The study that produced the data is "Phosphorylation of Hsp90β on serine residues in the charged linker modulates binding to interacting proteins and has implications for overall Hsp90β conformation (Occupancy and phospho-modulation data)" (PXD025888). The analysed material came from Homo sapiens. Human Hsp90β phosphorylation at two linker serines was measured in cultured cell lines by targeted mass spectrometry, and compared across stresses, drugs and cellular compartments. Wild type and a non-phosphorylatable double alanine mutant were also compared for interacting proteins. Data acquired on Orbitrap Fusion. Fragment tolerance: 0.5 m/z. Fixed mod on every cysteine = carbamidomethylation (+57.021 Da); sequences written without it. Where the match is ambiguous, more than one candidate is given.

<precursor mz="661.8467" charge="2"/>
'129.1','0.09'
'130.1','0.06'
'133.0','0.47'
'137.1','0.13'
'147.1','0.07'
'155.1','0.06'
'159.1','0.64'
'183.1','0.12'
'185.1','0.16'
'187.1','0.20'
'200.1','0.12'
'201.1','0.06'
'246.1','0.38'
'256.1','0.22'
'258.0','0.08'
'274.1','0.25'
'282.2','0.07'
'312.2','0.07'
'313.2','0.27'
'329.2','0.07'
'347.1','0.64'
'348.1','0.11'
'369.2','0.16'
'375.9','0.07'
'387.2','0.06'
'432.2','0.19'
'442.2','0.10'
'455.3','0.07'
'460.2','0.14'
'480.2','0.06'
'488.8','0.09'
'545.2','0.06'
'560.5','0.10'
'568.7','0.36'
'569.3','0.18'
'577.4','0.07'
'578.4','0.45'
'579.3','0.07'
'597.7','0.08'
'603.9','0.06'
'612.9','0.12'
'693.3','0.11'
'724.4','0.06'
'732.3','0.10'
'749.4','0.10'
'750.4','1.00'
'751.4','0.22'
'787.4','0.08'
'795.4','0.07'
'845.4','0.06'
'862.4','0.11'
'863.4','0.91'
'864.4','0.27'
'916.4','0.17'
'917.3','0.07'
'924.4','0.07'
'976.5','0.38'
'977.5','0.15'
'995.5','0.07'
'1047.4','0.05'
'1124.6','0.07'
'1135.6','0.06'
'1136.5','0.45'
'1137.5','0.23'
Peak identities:
185.1: y1 +R[+10.0083]
313.2: y2 +Q
578.4: y4 +K[+8.0142]E
693.3: y5 +D
750.4: y6 +G
375.9: y6(2+)
863.4: y7 +I
976.5: y8 +L
488.8: y8(2+)
1136.5: y9 +C
568.7: y9(2+)
187.1: b2 +SV
347.1: b3 +C
460.2: b4 +L
732.3: y6-H2O
845.4: y7-H2O
329.2: b3-H2O
159.1: a2
545.2: a5
432.2: a4 or y7(2+)
442.2: b4-H2O or y3
579.3: y4 iso1
751.4: y6 iso1
977.5: y8 iso1
1137.5: y9 iso1
Leading candidate: SVCLIGDK[+8.0142]EQR[+10.0083] (0.99)
Formula: C41[13C]12H93N11[15N]6O19S; Theoretical neutral mass: 1321.6779 Da; Precursor mass error: +0.7 ppm; Bond coverage: 8 of 10; Source protein: SWI/SNF-related matrix-associated actin-dependent regulator of chromatin subfamily A member 5 (SMARCA5, O60264); Protein positions: 257-267; Taxon: Homo sapiens